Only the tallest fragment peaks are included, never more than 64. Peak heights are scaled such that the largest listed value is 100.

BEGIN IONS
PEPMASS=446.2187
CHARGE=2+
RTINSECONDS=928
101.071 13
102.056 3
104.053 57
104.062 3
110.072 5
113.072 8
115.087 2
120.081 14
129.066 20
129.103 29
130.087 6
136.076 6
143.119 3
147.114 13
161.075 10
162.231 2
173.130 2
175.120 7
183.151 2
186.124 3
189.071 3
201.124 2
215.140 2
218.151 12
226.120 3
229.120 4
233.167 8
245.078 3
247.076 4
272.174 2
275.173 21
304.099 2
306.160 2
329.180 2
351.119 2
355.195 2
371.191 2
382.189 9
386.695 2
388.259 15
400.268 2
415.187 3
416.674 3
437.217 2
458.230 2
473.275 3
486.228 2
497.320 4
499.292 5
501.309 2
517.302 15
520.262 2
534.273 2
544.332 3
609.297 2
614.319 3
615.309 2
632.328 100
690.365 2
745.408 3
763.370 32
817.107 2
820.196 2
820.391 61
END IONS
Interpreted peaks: y1 +K 147.11, y2 +A 218.15, y3 +G 275.17, y4 +L 388.26, y5 +E 517.30, y6 +D 632.33, y7 +M 763.37, y7++ 382.19, y8 +G 820.39, b2 +AG 129.07, y1-H2O 129.10, y1-NH3 130.09, y2-NH3 201.12, y5-H2O 499.29, y6-H2O 614.32, a2 101.07, precursor-H2O++ 437.22, int GM-CO 161.08, int GM 189.07, int DE 245.08, int MD 247.08, int GMD 304.10, int DELG 415.19, E immonium 102.06, M immonium 104.05
ID: AGMDELGAK, probability 99%
PTMs: none
Error: +6.8 ppm
Cleavages seen: 8 of 8
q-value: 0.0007
Protein: Methyl-accepting chemotaxis protein (C3Y92_00515, A0A4P6HF73)
Precursor neutral mass: 890.423 Da
Order not fixed by the main ion series: none

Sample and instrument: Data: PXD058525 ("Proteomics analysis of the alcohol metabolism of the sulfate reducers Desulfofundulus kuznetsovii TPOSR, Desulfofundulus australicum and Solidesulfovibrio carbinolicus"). Experimental condition: material: cells; genotype: wild type; treatment: electron donor: methanol; dose: 20 mM; medium: sulfate basal medium with cobalt and vitamin B12; time: mid-exponential phase. The proteins were cleaved with trypsin. MS/MS on Orbitrap Exploris 480, fragmentation by HCD.